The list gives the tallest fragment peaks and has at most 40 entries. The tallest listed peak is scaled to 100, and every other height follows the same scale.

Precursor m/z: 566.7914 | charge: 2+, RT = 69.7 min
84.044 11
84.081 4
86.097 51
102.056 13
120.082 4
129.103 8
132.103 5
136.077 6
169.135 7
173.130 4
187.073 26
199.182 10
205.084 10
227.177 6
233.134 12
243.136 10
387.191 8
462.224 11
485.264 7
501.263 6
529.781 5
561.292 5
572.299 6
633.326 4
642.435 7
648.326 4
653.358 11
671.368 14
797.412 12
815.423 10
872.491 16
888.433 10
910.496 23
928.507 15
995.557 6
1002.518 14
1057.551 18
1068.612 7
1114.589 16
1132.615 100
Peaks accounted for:
- y(2) +EG, 205.084
- y(5) +GSL, 462.224
- y(6) +V, 561.292
- y(7) +S, 648.326
- b(2) +LL, 227.177
- b(4) +EE, 485.264
- b(5) +S, 572.299
- b(6) +V, 671.368
- b(8) +GS, 815.423
- b(9) +L, 928.507
- b(10) +E, 1057.551
- y(2)-H2O, 187.073
- y(4)-H2O, 387.191
- b(6)-H2O, 653.358
- b(8)-H2O, 797.412
- b(9)-H2O, 910.496
- a(2), 199.182
- int LE, 243.136
- immonium E-H2O, 84.044
- immonium L/I, 86.097
- immonium E, 102.056
Proposed peptides: {"LLEESVGSLEG": "firm, 99%"}
Calculated mass: 1131.5659 Da | Mass error: +2.0 ppm | Bond coverage: 7 of 10 | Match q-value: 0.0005 | Source protein: Protein mono-ADP-ribosyltransferase PARP4 (PARP4, Q9UKK3) | Protein positions: 1500-1510 | Order not shown by the fragments: G7-S8

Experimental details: The sample comes from Homo sapiens. Sample details: run type: fraction series; strain: SK-N-MC expressing HLA-A*02:01; material: cells; health: Ewing sarcoma; treatment: untreated; extract: HLA class I peptides (bb7.2 immunoprecipitation); fraction: 8. Digestion enzyme: none used. What were the spectra measured on? Orbitrap Fusion.